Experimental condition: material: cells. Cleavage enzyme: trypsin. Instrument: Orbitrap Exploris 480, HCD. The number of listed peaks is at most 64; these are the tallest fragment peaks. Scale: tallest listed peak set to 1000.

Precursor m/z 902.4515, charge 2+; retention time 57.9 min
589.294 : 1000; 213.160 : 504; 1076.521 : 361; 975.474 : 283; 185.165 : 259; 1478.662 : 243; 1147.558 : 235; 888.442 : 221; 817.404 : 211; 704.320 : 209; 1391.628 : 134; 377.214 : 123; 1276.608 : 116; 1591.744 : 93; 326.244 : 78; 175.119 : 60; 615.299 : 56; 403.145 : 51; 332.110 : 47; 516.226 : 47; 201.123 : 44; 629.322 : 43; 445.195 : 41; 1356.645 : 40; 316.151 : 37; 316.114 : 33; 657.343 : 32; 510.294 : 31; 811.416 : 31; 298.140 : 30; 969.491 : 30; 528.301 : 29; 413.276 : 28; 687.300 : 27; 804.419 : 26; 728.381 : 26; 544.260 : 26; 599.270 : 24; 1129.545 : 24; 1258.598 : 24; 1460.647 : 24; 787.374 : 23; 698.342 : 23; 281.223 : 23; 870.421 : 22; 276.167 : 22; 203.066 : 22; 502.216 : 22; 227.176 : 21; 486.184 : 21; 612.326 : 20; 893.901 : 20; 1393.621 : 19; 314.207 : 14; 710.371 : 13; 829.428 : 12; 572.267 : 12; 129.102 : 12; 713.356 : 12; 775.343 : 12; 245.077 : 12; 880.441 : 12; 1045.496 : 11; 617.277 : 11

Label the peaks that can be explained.
- 175.12: y1 +R
- 276.17: y2 +T
- 377.21: y3 +T
- 589.29: y5 +PD
- 704.32: y6 +D
- 817.40: y7 +L
- 888.44: y8 +A
- 975.47: y9 +S
- 1076.52: y10 +T
- 1147.56: y11 +A
- 1276.61: y12 +E
- 1391.63: y13 +D
- 1478.66: y14 +S
- 1591.74: y15 +L
- 213.16: b2 +VL
- 326.24: b3 +L
- 413.28: b4 +S
- 528.30: b5 +D
- 657.34: b6 +E
- 728.38: b7 +A
- 829.43: b8 +T
- 572.27: y5-NH3
- 687.30: y6-NH3
- 1129.55: y11-H2O
- 1258.60: y12-H2O
- 1460.65: y14-H2O
- 787.37: y15-H2O++
- 510.29: b5-H2O
- 710.37: b7-H2O
- 811.42: b8-H2O
- 969.49: b10-H2O
- 185.17: a2
- 201.12: LS internal
- 203.07: SD internal
- 227.18: LL internal
- 245.08: DE internal
- 298.14: LSD-H2O internal
- 314.21: LLS internal
- 316.11: DEA internal
- 316.15: LSD internal
- 332.11: SDE internal
- 403.15: SDEA internal
- 445.20: LSDE internal

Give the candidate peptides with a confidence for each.
1) VLLSDEATSALDPDTTR (very strong, 99%)

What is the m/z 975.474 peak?
Peak m/z 975.474 -> y9: the last 9 residues (SALDPDTTR), charge 1+.

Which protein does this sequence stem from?
Cell division ATP-binding protein FtsE (Pden_4306, A1BA26), residues 195 to 211.